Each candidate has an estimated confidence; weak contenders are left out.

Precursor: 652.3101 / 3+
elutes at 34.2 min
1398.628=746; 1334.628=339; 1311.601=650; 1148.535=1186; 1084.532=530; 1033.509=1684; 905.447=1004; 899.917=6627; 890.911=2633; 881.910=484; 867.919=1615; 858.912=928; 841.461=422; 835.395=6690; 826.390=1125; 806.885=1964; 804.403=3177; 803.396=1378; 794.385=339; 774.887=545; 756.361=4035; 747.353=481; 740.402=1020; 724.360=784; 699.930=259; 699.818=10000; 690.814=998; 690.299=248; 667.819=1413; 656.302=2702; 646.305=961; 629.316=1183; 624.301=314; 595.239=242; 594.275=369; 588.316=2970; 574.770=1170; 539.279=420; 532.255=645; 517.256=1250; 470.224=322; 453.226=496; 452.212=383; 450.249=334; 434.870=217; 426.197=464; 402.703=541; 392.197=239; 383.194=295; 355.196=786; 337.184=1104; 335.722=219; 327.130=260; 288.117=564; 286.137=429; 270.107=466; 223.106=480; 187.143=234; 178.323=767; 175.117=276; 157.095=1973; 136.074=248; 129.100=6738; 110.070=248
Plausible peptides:
* GVEGTISYDGATPQEM[+15.9949]RK | almost certain, 99%
PTMs: oxidation on M16
Elemental formula: C81H131N23O31S
Share of listed intensity explained: 83%
Backbone bonds with an ion: 11 of 17
Observed mass: 1953.908 Da
Order not fixed by the main ion series: G1-V2, G10-A11, P13-E15, M16-K18
Peaks accounted for: 699.818 = y12^2+; 129.100 = a2; 835.395 = y15^2+; 899.917 = y16^2+; 756.361 = y13^2+; 804.403 = y6; 656.302 = y11^2+; 890.911 = y16-H2O^2+; 157.095 = b2; 806.885 = y14^2+; 1033.509 = y9; 867.919 = y16-CH4SO^2+; 667.819 = y12-CH4SO^2+; 803.396 = y15-CH4SO^2+; 517.256 = y9^2+; 1148.535 = y10; 574.770 = y10^2+; 826.390 = y15-H2O^2+; 740.402 = y6-CH4SO; 905.447 = y7; 690.814 = y12-H2O^2+; 646.305 = parent-H2O^3+; 724.360 = y13-CH4SO^2+; 1398.628 = y12; 1311.601 = y11; 288.117 = int EGT; 774.887 = y14-CH4SO^2+; 402.703 = y6^2+; 1084.532 = y10-CH4SO; 453.226 = y7^2+; 747.353 = y13-H2O^2+; 270.107 = int EGT-H2O; 426.197 = b5-H2O; 286.137 = b3; 539.279 = b6-H2O; 1334.628 = y12-CH4SO; 450.249 = y3; 624.301 = y11-CH4SO^2+; 136.074 = Y immonium

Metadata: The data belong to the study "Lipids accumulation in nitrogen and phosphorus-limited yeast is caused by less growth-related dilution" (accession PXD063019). Species in the dataset: Yarrowia lipolytica and Rhodotorula toruloides. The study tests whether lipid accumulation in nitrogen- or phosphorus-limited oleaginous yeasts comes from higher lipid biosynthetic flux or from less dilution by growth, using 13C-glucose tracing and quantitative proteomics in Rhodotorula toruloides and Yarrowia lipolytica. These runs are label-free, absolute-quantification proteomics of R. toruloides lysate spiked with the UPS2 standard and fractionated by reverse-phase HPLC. Conditions of this sample: strain: IFO0880; material: cells; method: label-free data-dependent acquisition, Orbitrap Fusion Lumos. enzyme=trypsin. Spectra were acquired by HCD fragmentation.